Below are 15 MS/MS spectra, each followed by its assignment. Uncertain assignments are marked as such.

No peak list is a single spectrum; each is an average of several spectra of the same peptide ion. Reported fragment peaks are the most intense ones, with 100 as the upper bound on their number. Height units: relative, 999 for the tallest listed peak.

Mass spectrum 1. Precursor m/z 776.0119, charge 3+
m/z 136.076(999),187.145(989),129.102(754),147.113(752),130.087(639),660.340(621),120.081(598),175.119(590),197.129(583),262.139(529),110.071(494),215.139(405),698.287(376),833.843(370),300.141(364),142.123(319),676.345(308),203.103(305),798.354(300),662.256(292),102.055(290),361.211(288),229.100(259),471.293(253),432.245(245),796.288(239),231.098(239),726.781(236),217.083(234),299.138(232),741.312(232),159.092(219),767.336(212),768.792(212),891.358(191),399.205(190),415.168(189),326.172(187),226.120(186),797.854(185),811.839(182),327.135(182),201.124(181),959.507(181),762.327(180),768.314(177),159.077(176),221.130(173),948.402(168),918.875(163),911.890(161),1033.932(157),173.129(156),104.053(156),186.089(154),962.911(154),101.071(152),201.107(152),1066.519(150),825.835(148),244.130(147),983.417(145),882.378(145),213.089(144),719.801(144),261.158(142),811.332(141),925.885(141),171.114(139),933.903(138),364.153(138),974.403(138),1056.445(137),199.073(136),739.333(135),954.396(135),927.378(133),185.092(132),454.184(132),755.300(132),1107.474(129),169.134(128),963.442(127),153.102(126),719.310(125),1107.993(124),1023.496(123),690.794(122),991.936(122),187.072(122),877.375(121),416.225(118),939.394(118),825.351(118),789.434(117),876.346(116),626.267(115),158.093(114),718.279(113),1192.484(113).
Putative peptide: ITESEFLWQHNQDPMAVDK, carrying a potassium ion in place of a proton (+37.956 Da) at an undetermined site
Conf.: 99%
Other contenders: none found
Peak annotations:
147.113: y1
262.139: y2
361.211: y3
432.245: y4
660.340: y6
948.402: y15++
991.936: y16++
1056.445: y17++
215.139: b2
833.843: b13++
882.378: b14++
983.417: b16++
129.102: y1-H2O
130.087: y1-NH3
244.130: y2-H2O
197.129: b2-H2O
326.172: b3-H2O
767.336: b12-H2O++
825.351: b13-NH3++
939.394: b15-NH3++
974.403: b16-H2O++
187.145: a2
300.141: int. PMA
399.205: int. PMAV
415.168: int. DPMA
101.071: imm(Q)
102.055: imm(E)
104.053: imm(M)
110.071: imm(H)
120.081: imm(F)
159.092: imm(W)

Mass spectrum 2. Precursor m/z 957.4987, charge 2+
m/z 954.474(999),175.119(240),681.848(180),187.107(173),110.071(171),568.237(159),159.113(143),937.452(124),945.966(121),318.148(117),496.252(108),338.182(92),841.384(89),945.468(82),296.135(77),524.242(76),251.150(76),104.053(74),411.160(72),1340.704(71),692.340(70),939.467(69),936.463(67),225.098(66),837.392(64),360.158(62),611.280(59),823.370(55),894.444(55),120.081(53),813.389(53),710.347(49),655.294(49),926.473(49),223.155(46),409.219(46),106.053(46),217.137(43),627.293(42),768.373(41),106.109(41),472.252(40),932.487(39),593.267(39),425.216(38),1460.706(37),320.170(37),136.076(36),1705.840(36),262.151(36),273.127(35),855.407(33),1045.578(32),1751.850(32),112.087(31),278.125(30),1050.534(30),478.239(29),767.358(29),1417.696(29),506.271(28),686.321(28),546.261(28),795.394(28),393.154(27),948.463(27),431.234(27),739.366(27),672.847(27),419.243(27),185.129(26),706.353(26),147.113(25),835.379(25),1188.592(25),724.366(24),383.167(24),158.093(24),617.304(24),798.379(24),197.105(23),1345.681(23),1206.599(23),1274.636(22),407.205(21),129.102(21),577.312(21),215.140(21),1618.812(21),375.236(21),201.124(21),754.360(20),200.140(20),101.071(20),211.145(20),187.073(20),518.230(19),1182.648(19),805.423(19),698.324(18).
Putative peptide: SVMIDVSHLPFAQNISR
Conf.: 99%
Other contenders: none found
Theoretical neutral mass: 1912.9829 Da | Bonds covered: 10 of 16 | Residues whose order the peaks leave open: S1-V2, V6-S7, P10-N14
Peak annotations:
175.119: y1
262.151: y2
375.236: y3
932.487: y8
1045.578: y9
1182.648: y10
187.107: b2
318.148: b3
431.234: b4
546.261: b5
158.093: y1-NH3
472.252: y4-NH3
159.113: a2
320.170: int. SHL-H2O
338.182: int. SHL
360.158: int. MID
101.071: imm(Q)
104.053: imm(M)
110.071: imm(H)
112.087: imm(R-NH3)
120.081: imm(F)

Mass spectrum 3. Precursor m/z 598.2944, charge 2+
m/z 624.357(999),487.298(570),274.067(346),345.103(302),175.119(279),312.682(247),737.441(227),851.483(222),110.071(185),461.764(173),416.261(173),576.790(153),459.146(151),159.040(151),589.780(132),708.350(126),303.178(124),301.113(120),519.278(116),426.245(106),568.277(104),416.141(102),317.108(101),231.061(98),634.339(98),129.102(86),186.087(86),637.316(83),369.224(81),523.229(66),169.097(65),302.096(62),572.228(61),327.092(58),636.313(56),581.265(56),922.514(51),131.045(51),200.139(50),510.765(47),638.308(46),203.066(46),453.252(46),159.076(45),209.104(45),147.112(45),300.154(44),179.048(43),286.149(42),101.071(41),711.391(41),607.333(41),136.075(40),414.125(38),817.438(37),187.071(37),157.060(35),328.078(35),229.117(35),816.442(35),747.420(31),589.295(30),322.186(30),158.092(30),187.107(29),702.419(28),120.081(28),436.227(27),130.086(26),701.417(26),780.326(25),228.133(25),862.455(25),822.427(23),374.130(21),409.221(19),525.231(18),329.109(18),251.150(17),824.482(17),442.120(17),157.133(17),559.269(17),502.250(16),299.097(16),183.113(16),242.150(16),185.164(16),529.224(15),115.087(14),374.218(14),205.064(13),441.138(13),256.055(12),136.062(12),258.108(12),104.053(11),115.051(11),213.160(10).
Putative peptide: [Carbamyl]-DDANIHAIQR
Conf.: 99%
Other contenders: none found
Theoretical neutral mass: 1194.5741 Da | Bonds covered: 9 of 9 | Residues whose order the peaks leave open: none
Peak annotations:
175.119: y1
303.178: y2
416.261: y3
487.298: y4
624.357: y5
312.682: y5++
737.441: y6
369.224: y6++
851.483: y7
426.245: y7++
922.514: y8
461.764: y8++
519.278: y9++
159.040: b1
274.067: b2
345.103: b3
459.146: b4
572.228: b5
780.326: b7
158.092: y1-NH3
286.149: y2-NH3
607.333: y5-NH3
453.252: y8-NH3++
510.765: y9-NH3++
256.055: b2-H2O
327.092: b3-H2O
441.138: b4-H2O
442.120: b4-NH3
131.045: a1
317.108: a3
589.780: prec-NH3++
159.076: int. DA-CO
186.087: int. AN
187.071: int. DA
200.139: int. NI-CO
209.104: int. HA
228.133: int. NI
242.150: int. IQ
251.150: int. IH
301.113: int. DAN
322.186: int. IHA
436.227: int. ANIH
101.071: imm(Q)
110.071: imm(H)

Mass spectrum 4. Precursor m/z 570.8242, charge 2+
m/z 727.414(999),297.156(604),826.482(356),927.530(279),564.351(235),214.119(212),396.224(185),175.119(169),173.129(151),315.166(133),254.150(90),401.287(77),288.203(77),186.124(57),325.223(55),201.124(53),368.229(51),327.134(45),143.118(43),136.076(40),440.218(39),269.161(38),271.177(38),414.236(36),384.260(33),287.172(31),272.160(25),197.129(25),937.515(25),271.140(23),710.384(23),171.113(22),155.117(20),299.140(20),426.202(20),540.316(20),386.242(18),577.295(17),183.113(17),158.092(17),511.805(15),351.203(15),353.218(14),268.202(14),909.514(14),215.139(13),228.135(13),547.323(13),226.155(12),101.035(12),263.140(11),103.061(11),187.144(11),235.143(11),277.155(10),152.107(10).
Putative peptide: [Carbamyl]-GLTVYYLLR
Conf.: 99%
Other contenders: none found
Theoretical neutral mass: 1139.6339 Da | Bonds covered: 8 of 8 | Residues whose order the peaks leave open: none
Peak annotations:
175.119: y1
288.203: y2
401.287: y3
564.351: y4
727.414: y5
826.482: y6
927.530: y7
101.035: b1
214.119: b2
315.166: b3
414.236: b4
577.295: b5
158.092: y1-NH3
271.177: y2-NH3
384.260: y3-NH3
547.323: y4-NH3
710.384: y5-NH3
909.514: y7-H2O
511.805: y8-H2O++
297.156: b3-H2O
396.224: b4-H2O
186.124: a2
287.172: a3
386.242: a4
173.129: int. TV-CO
183.113: int. TV-H2O
187.144: int. LT-CO
197.129: int. LT-H2O
201.124: int. TV
215.139: int. LT
235.143: int. VY-CO
263.140: int. VY
277.155: int. YL
299.140: int. YY-CO
327.134: int. YY
426.202: int. VYY
440.218: int. YYL
136.076: imm(Y)

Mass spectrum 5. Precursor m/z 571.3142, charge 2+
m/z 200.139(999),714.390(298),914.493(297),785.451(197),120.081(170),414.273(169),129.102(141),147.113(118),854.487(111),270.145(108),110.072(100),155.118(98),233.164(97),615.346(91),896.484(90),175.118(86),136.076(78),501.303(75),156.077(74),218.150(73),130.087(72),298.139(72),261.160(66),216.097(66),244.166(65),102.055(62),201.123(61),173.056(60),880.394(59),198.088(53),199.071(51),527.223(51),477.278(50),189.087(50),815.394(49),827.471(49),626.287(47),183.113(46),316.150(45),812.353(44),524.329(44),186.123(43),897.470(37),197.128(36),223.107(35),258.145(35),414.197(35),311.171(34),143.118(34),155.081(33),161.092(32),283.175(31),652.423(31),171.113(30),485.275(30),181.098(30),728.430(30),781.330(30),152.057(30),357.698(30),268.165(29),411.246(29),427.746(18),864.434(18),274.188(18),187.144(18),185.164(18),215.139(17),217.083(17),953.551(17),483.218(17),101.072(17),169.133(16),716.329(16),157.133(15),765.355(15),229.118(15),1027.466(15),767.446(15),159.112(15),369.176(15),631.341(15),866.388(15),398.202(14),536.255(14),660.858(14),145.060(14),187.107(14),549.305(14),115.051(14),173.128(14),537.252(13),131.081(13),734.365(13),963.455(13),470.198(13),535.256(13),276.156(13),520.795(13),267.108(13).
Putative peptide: [Carbamidomethyl]-GLEGINSPVAK
Conf.: 99%
Other contenders: none found
Theoretical neutral mass: 1140.6139 Da | Bonds covered: 9 of 10 | Residues whose order the peaks leave open: P8-V9
Peak annotations:
147.113: y1
218.150: y2
414.273: y4
501.303: y5
615.346: y6
728.430: y7
785.451: y8
914.493: y9
115.051: b1
414.197: b4
129.102: y1-H2O
130.087: y1-NH3
201.123: y2-NH3
767.446: y8-H2O
896.484: y9-H2O
897.470: y9-NH3
200.139: a2
143.118: int. GI-CO
169.133: int. PV-CO
171.113: int. GI
197.128: int. PV
268.165: int. PVA
398.202: int. NSPV
102.055: imm(E)

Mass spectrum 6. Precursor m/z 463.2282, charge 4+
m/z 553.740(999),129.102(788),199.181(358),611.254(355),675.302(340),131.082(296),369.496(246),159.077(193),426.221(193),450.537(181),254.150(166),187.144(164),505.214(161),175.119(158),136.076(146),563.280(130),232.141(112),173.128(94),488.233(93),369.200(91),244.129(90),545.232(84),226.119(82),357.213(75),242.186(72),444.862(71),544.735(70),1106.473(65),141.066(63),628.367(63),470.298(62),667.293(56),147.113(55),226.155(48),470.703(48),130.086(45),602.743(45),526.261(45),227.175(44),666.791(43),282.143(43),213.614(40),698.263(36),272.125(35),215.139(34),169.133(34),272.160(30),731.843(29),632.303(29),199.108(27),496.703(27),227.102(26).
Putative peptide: GTLIKDPC[Carbamidomethyl]NKC[Carbamidomethyl]HGHGR
Conf.: 99%
Other contenders: none found
Theoretical neutral mass: 1848.8836 Da | Bonds covered: 8 of 15 | Residues whose order the peaks leave open: G1-T2, I4-D6, P7-C11
Peak annotations:
175.119: y1
232.141: y2
369.200: y3
426.221: y4
213.614: y4++
563.280: y5
282.143: y5++
159.077: b2
272.160: b3
628.367: b6
141.066: b2-H2O
254.150: b3-H2O
131.082: a2
357.213: int. IKD
470.298: int. LIKD

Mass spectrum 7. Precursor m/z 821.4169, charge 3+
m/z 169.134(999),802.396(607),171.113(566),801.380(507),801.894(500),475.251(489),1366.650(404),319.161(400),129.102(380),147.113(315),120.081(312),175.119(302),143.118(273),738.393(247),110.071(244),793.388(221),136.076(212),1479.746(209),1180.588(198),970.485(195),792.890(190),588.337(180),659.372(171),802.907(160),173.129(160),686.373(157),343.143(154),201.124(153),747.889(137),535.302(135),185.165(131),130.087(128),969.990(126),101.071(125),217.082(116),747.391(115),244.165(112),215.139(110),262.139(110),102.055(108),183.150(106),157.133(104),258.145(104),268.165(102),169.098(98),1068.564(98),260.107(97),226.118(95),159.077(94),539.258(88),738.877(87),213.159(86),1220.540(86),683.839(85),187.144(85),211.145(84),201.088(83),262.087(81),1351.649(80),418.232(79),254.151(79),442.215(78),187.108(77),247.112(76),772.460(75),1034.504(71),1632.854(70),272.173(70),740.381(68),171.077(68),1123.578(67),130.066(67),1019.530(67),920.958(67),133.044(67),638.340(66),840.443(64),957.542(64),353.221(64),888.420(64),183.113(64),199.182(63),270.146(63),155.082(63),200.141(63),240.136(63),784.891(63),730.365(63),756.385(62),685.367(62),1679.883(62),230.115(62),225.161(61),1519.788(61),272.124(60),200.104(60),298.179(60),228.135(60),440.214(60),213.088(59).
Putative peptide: LGVPVVC[Carbamidomethyl]TVIGEGGS[Phospho]GGALAIGVGDK
Conf.: 70%
Other contenders: LGVPVVC[Carbamidomethyl]T[Phospho]VIGEGGSGGALAIGVGDK, probability 20%
Peak annotations (first sequence):
147.113: y1
262.139: y2
319.161: y3
418.232: y4
475.251: y5
588.337: y6
659.372: y7
772.460: y8
957.542: y11
171.113: b2
129.102: y1-H2O
130.087: y1-NH3
143.118: a2
102.055: imm(E)
133.044: imm(C(cam))

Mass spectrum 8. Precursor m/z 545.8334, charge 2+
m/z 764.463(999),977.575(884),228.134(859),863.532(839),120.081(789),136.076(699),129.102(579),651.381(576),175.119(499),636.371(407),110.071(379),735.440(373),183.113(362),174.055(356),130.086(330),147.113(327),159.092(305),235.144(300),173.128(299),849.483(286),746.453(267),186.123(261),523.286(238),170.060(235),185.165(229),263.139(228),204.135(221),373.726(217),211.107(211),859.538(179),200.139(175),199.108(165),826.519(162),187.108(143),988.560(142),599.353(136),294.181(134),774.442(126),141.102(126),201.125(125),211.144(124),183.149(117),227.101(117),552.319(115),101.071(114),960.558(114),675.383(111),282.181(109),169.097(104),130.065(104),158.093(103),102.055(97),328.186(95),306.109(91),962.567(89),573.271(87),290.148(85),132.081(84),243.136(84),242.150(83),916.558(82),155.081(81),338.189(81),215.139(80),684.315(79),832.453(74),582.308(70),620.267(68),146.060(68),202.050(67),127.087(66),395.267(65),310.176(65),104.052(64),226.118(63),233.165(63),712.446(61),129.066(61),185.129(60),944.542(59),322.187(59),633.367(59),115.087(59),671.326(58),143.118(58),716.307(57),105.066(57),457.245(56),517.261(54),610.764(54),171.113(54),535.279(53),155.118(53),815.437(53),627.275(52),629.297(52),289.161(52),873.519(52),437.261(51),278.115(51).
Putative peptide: LNVLVNVLGK plus a sodium ion in place of a proton (+21.982 Da), site not determined
Conf.: 99%
Other contenders: none found
Peak annotations:
169.097: y1
226.118: y2
651.381: y6
764.463: y7
863.532: y8
977.575: y9
228.134: b2
535.279: y5-NH3
960.558: y9-NH3
211.107: b2-NH3
310.176: b3-NH3
636.371: b6-NH3
735.440: b7-NH3
200.139: a2

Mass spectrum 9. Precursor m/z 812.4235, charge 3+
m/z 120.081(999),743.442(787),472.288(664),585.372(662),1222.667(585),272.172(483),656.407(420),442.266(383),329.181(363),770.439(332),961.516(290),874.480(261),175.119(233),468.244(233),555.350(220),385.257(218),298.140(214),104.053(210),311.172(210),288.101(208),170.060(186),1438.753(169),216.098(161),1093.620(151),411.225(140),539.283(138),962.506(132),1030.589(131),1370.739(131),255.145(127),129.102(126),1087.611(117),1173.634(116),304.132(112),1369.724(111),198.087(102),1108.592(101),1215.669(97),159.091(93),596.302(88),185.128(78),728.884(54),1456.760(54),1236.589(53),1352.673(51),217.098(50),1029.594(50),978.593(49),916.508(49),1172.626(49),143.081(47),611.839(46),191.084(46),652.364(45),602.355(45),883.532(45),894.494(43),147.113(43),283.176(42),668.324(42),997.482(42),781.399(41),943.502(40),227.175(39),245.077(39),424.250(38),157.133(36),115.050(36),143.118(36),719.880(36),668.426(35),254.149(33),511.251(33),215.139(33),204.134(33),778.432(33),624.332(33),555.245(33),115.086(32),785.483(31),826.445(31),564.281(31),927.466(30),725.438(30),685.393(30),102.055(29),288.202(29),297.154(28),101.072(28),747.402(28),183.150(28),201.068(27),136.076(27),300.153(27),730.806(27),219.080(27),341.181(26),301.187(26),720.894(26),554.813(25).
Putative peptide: [Succinyl]-ATLLLLGMGLDEFSMSAISIPR
Conf.: 99%
Other contenders: none found
Theoretical neutral mass: 2434.2488 Da | Bonds covered: 11 of 21 | Residues whose order the peaks leave open: A1-L6, G7-E12
Peak annotations:
175.119: y1
272.172: y2
385.257: y3
472.288: y4
585.372: y5
656.407: y6
743.442: y7
874.480: y8
961.516: y9
1108.592: y10
725.438: b6
255.145: y2-NH3
943.502: y9-H2O
668.324: y12-NH3++
1456.760: b13-H2O
157.133: int. AI-CO
185.128: int. AI
191.084: int. SM-CO
201.068: int. SM-H2O
215.139: int. TL
219.080: int. SM
227.175: int. LL
245.077: int. DE
102.055: imm(E)
104.053: imm(M)
120.081: imm(F)
962.506: y9 M+1

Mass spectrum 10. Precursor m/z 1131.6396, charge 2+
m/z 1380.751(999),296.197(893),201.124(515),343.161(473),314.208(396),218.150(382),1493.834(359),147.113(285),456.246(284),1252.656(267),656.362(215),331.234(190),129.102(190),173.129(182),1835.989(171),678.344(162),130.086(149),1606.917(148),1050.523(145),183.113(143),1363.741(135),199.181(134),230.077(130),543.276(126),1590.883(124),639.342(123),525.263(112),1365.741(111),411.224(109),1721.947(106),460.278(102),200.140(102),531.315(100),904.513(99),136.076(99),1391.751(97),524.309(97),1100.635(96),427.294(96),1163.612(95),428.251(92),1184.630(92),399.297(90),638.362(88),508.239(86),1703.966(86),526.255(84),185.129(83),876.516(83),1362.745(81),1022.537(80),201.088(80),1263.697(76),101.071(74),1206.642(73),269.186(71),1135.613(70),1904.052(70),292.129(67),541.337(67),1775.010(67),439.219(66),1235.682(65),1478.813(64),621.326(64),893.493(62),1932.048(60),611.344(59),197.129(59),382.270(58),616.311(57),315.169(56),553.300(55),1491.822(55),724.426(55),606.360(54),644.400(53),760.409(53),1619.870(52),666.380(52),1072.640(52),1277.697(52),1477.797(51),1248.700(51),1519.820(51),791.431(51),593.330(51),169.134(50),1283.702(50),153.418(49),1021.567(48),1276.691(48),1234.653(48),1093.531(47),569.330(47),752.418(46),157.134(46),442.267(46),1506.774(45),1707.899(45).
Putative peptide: LSLLNDILPVYQQVLAELAK with a sodium ion in place of a proton (+21.982 Da); the site is not settled
Conf.: 99%
Other contenders: none found
Peak annotations:
147.113: y1
218.150: y2
331.234: y3
460.278: y4
531.315: y5
644.400: y6
1721.947: y15
1835.989: y16
201.124: b2
314.208: b3
427.294: b4
541.337: b5
678.344: b6
791.431: b7
904.513: b8
1100.635: b10
1263.697: b11
1391.751: b12
1519.820: b13
1932.048: b17
129.102: y1-H2O
130.086: y1-NH3
200.140: y2-H2O
442.267: y4-H2O
183.113: b2-H2O
296.197: b3-H2O
524.309: b5-NH3
173.129: a2
399.297: a4
876.516: a8
1072.640: a10
1491.822: a13
1904.052: a17
428.251: int. SLLN
616.311: int. PVYQQ
101.071: imm(Q)
136.076: imm(Y)

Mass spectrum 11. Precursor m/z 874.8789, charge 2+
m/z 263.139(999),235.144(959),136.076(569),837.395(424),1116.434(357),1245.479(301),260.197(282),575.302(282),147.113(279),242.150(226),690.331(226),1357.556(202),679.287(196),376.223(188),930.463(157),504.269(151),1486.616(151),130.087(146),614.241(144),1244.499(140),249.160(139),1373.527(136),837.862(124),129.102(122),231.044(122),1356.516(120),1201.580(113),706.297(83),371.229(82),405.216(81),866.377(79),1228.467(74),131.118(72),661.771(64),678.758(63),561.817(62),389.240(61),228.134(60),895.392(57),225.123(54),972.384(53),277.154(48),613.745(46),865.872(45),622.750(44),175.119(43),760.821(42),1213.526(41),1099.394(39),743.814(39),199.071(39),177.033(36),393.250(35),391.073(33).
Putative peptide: VYLQC[Glutathione]FDADELK
Conf.: 99%
Other contenders: none found
Theoretical neutral mass: 1747.7433 Da | Bonds covered: 9 of 11 | Residues whose order the peaks leave open: V1-Y2, Q4-C5
Peak annotations:
147.113: y1
260.197: y2
389.240: y3
575.302: y5
690.331: y6
837.395: y7
1373.527: y9
1486.616: y10
743.814: y10++
263.139: b2
376.223: b3
1245.479: b8
129.102: y1-H2O
130.087: y1-NH3
371.229: y3-H2O
614.241: y8-H2O++
1356.516: y9-NH3
678.758: y9-NH3++
1228.467: b8-NH3
235.144: a2
865.872: prec-H2O++
242.150: int. LQ
249.160: int. YL-CO
277.154: int. YL
405.216: int. YLQ
136.076: imm(Y)
866.377: prec-H2O++ M+1

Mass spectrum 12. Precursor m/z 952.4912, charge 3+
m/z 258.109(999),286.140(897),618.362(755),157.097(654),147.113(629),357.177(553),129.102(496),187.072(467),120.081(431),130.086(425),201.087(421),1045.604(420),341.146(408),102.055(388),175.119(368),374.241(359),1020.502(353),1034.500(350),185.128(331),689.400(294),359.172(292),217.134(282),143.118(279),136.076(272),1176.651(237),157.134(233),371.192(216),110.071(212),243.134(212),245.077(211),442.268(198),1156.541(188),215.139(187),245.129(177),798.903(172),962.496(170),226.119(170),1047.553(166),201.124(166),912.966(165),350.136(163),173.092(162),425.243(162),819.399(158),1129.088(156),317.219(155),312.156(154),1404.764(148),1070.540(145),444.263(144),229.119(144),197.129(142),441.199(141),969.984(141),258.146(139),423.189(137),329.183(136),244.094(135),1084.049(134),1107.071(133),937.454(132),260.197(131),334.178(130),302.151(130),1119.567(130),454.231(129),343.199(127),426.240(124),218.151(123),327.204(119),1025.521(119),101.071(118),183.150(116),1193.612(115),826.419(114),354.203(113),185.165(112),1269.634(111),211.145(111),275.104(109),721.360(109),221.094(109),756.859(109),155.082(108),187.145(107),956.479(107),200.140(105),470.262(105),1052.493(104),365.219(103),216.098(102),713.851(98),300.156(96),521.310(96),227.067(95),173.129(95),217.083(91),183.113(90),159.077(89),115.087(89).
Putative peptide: VGEALEYGIVGINTGIISNEVAPFGGIK, carrying a potassium ion in place of a proton (+37.956 Da) at an undetermined site
Conf.: 99%
Other contenders: none found
Peak annotations:
147.113: y1
260.197: y2
317.219: y3
374.241: y4
521.310: y5
618.362: y6
689.400: y7
1156.541: y11
1269.634: y12
912.966: y18++
962.496: y19++
1047.553: y21++
1129.088: y22++
1193.612: y23++
157.097: b2
286.140: b3
357.177: b4
470.262: b5
130.086: y1-NH3
937.454: y9-H2O
1052.493: y10-NH3
129.102: a2
258.146: a3
329.183: a4
442.268: a5
258.109: int. GEA
302.151: int. PFG
327.204: int. GIVG
334.178: int. YGI
350.136: int. EYG
359.172: int. PFGG
371.192: int. GEAL
102.055: imm(E)
120.081: imm(F)
136.076: imm(Y)

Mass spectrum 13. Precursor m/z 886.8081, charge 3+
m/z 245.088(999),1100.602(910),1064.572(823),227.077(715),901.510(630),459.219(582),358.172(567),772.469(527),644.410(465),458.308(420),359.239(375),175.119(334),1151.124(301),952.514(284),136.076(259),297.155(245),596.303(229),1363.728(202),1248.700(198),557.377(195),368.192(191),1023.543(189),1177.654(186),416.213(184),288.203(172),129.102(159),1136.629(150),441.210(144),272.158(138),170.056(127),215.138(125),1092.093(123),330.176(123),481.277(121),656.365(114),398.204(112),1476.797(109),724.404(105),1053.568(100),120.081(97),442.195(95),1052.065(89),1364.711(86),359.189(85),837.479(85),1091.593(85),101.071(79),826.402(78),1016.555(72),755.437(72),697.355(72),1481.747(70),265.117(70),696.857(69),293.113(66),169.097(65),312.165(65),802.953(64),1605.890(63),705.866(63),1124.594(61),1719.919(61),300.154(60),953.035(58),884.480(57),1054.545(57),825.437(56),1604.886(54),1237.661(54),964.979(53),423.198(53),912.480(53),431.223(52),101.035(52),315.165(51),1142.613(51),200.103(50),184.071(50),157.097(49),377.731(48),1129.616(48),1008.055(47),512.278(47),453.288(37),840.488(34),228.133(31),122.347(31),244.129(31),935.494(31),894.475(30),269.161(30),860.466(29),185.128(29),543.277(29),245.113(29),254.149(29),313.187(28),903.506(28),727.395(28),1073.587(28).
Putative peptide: [Carbamyl]-GSGLTPAQALDKLDALYEQSVVALR
Conf.: 99%
Other contenders: none found
Theoretical neutral mass: 2657.4024 Da | Bonds covered: 22 of 24 | Residues whose order the peaks leave open: S2-G3, Q8-A9
Peak annotations:
175.119: y1
288.203: y2
359.239: y3
458.308: y4
557.377: y5
644.410: y6
772.469: y7
901.510: y8
1064.572: y9
1177.654: y10
1248.700: y11
1363.728: y12
1476.797: y13
1604.886: y14
802.953: y14++
1719.919: y15
860.466: y15++
1016.555: y18++
1052.065: y19++
1100.602: y20++
1151.124: y21++
101.035: b1
245.088: b3
358.172: b4
459.219: b5
826.402: b9
705.866: b14++
1481.747: b15
755.437: y7-NH3
377.731: y7-H2O++
884.480: y8-NH3
1008.055: y18-NH3++
1091.593: y20-H2O++
1142.613: y21-NH3++
170.056: b2-H2O
227.077: b3-H2O
441.210: b5-H2O
696.857: b14-H2O++
697.355: b14-NH3++
330.176: a4
431.223: a5
169.097: int. PA
185.128: int. AL
200.103: int. AQ
215.138: int. LT
244.129: int. DK
254.149: int. GLT-H2O
265.117: int. YE-CO
272.158: int. GLT
293.113: int. YE
297.155: int. PAQ
300.154: int. ALD
313.187: int. QAL
315.165: int. QSV
359.189: int. SGLT
368.192: int. PAQA
398.204: int. TPAQ
481.277: int. PAQAL
596.303: int. PAQALD
101.071: imm(Q)
136.076: imm(Y)
1092.093: y20-H2O++ M+1
1364.711: y12 M+1
1605.890: y14 M+1

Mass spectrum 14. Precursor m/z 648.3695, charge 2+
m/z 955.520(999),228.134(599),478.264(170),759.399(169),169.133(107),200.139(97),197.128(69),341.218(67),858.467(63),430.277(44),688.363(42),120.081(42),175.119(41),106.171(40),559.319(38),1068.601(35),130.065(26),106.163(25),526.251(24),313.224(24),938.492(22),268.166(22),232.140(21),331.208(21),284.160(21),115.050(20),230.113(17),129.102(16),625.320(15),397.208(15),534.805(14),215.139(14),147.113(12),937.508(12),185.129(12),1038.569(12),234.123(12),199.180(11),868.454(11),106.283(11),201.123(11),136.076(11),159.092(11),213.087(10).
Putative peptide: [Carbamyl]-AIIPVAEEVGVR
Conf.: 99%
Other contenders: none found
Theoretical neutral mass: 1294.7245 Da | Bonds covered: 10 of 11 | Residues whose order the peaks leave open: G10-V11
Peak annotations:
175.119: y1
331.208: y3
430.277: y4
559.319: y5
688.363: y6
759.399: y7
858.467: y8
955.520: y9
478.264: y9++
1068.601: y10
534.805: y10++
115.050: b1
228.134: b2
341.218: b3
937.508: y9-H2O
938.492: y9-NH3
200.139: a2
313.224: a3
169.133: int. PV-CO
197.128: int. PV
268.166: int. PVA
397.208: int. PVAE
526.251: int. PVAEE
625.320: int. PVAEEV

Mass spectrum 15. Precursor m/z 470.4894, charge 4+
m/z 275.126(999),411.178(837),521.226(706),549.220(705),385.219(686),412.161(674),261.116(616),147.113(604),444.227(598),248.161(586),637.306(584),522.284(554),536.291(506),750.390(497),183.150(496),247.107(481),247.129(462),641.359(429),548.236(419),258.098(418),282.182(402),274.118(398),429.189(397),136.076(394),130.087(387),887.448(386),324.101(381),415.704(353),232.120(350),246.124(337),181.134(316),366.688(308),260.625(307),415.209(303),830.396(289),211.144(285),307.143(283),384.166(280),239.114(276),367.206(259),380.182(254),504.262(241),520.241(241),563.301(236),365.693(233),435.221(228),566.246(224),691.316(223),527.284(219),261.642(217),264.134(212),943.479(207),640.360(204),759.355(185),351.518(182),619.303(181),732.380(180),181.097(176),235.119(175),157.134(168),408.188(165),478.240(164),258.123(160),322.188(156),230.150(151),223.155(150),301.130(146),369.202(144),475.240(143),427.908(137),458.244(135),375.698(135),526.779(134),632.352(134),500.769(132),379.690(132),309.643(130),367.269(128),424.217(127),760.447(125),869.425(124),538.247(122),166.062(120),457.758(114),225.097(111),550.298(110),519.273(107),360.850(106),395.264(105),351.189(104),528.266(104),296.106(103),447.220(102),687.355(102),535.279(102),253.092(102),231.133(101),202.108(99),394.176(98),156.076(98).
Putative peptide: QY[Dioxidation]HHPLAIHLDHHTK
Conf.: 99%
Other contenders: none found
Theoretical neutral mass: 1877.9285 Da | Bonds covered: 11 of 14 | Residues whose order the peaks leave open: Q1-Y2, P5-L6
Peak annotations:
147.113: y1
248.161: y2
385.219: y3
522.284: y4
261.642: y4++
637.306: y5
750.390: y6
375.698: y6++
887.448: y7
444.227: y7++
500.769: y8++
536.291: y9++
641.359: y11++
427.908: y11+++
519.273: y13+++
130.087: y1-NH3
230.150: y2-H2O
231.133: y2-NH3
367.206: y3-H2O
504.262: y4-H2O
619.303: y5-H2O
732.380: y6-H2O
366.688: y6-H2O++
435.221: y7-H2O++
527.284: y9-H2O++
632.352: y11-H2O++
282.182: int. PLA
322.188: int. AIH
395.264: int. PLAI
136.076: imm(Y)

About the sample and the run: Sample: Escherichia coli. Tandem mass spectra were obtained by HCD.